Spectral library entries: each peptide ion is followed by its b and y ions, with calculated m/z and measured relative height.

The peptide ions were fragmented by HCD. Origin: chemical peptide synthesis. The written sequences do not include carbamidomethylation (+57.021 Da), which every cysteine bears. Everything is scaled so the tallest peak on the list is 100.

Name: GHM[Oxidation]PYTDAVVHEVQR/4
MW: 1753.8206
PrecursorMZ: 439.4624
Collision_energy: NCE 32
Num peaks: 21
171.565 2 b3(2+)
175.119 36 y1
195.088 43 b2
303.178 11 y2
334.677 90 y5(2+)
342.123 71 b3
352.147 6 b6(2+)
384.212 46 y6(2+)
402.246 34 y3
433.746 21 y7(2+)
439.176 22 b4
469.264 39 y8(2+)
526.778 38 y9(2+)
531.289 69 y4
577.302 33 y10(2+)
602.239 10 b5
668.347 100 y5
767.416 65 y6
866.484 8 y7
937.521 5 y8
1052.548 2 y9

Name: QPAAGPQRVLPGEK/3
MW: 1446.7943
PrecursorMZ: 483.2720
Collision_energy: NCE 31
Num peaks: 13
147.113 21 y1
215.618 2 y4(2+)
226.119 1 b2
276.155 5 y2
333.177 4 y3
399.745 1 y7(2+)
430.230 51 y4
512.301 24 y9(2+)
540.812 100 y10(2+)
543.314 5 y5
576.330 50 y11(2+)
611.849 71 y12(2+)
660.375 3 y13(2+)

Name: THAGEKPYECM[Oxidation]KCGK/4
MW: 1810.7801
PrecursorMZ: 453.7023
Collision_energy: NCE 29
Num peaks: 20
147.113 12 y1
204.134 8 y2
239.114 99 b2
310.151 21 b3
364.165 18 y3
367.172 15 b4
396.833 55 y9(3+)
400.167 10 y6(2+)
464.688 8 y7(2+)
496.215 47 b5
501.553 18 y12(3+)
507.238 7 b9(2+)
525.232 98 y13(3+)
546.220 26 y8(2+)
570.918 13 y14(3+)
587.253 8 b10(2+)
594.746 100 y9(2+)
723.315 6 y11(2+)
751.825 7 y12(2+)
928.369 8 y7

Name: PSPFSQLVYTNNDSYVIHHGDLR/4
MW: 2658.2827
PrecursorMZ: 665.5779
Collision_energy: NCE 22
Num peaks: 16
288.203 9 y2
547.597 10 y14(3+)
598.812 4 y10(2+)
601.952 30 y15(3+)
644.304 17 b6
656.326 34 y11(2+)
713.347 14 y12(2+)
734.369 3 y6
757.388 31 b7
770.369 29 y13(2+)
820.892 54 y14(2+)
825.740 5 y21(3+)
856.456 25 b8
902.424 100 y15(2+)
951.958 19 y16(2+)
1019.520 4 b9

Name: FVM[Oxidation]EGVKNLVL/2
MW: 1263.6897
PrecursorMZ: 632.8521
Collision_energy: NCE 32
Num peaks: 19
132.102 55 y1
231.170 44 y2
247.144 61 b2
343.234 3 y6(2+)
394.180 41 b3
404.207 5 b7(2+)
461.229 26 b8(2+)
517.771 28 b9(2+)
523.222 12 b4
580.244 21 b5
586.392 21 y5
679.312 46 b6
742.482 18 y7
807.407 25 b7
871.525 15 y8
921.450 79 b8
1018.560 40 y9
1034.534 100 b9
1133.602 8 b10

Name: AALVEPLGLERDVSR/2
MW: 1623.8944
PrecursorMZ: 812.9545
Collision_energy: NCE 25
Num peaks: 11
175.119 21 y1
256.166 8 b3
355.234 9 b4
361.219 58 y3
484.277 6 b5
571.320 100 y10(2+)
632.347 10 y5
685.375 9 y12(2+)
741.917 6 y13(2+)
1264.690 36 b12
1270.675 7 y11